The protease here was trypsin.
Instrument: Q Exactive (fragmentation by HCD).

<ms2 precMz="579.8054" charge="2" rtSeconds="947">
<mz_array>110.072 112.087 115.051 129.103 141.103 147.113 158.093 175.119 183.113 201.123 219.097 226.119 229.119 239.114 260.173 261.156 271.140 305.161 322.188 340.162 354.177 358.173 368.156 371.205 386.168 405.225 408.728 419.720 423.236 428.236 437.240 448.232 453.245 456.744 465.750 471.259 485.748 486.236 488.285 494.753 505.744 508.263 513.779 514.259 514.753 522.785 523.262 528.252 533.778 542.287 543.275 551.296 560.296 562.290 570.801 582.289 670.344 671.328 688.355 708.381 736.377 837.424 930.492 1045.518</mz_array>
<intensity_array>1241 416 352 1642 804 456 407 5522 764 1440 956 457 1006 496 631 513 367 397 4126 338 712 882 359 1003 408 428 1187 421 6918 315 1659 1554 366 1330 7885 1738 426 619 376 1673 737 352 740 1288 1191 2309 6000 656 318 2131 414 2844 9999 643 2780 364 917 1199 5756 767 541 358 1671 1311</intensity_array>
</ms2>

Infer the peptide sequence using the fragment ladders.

Precursor: m/z 579.8054; charge: 2+; neutral mass: 1157.596 Da.

Reading the y ions from the C-terminus, with water plus a proton (19.018) as the start:
y1 175.119: +156.101 = R
y2 322.188: +147.069 = F
y3 423.236: +101.048 = T
y4 560.296: +137.060 = H
y5 688.355: +128.059 = Q
y ion 930.492: +242.137 = perhaps E + L/I, or K + N (order unknown)
y ion 1045.518: +115.026 = D
Step from the final y ion to the whole peptide (MH+): 113.09 = L/I

b ladder, read from the N-terminal end, beginning with a proton (1.007):
b2 229.119: +228.112 = perhaps D + L/I, or E + V, or M + P (order unknown)
b ion 471.259: +242.140 = perhaps E + L/I, or K + N (order unknown)
b ion 736.377: +265.118 = perhaps H + Q (order unknown)
b ion 837.424: +101.047 = T
Last b ion to whole peptide (MH+, less water): 303.17 = perhaps F + R (order unknown)

That gives LD[242.140]QHTFR; these steps do not settle the rest. Read L as L or I.

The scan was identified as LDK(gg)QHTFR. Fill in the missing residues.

Gap 242.140 -> K(gg) (242.138)
Its calculated mass is 1157.594 Da, and the precursor gives 1157.596.

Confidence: 99%
Matched peaks:
  110.072 imm H
  112.087 imm R-NH3
  158.093 y1-NH3
  175.119 y1
  201.123 a2
  229.119 b2
  239.114 internal-HT
  305.161 y2-NH3
  322.188 y2
  358.173 internal-DK(gg)
  371.205 internal-K(gg)Q
  405.225 y3-H2O
  423.236 y3
  453.245 b3-H2O
  456.744 y6-H2O 2+
  465.750 y6 2+
  471.259 b3
  486.236 internal-DK(gg)Q
  508.263 internal-K(gg)QH
  514.259 y7-H2O 2+
  514.753 y7-NH3 2+
  523.262 y7 2+
  542.287 y4-H2O
  560.296 y4
  570.801 prec-H2O 2+
  582.289 b4-NH3
  670.344 y5-H2O
  671.328 y5-NH3
  688.355 y5
  708.381 a5
  736.377 b5
  837.424 b6
  930.492 y6
  1045.518 y7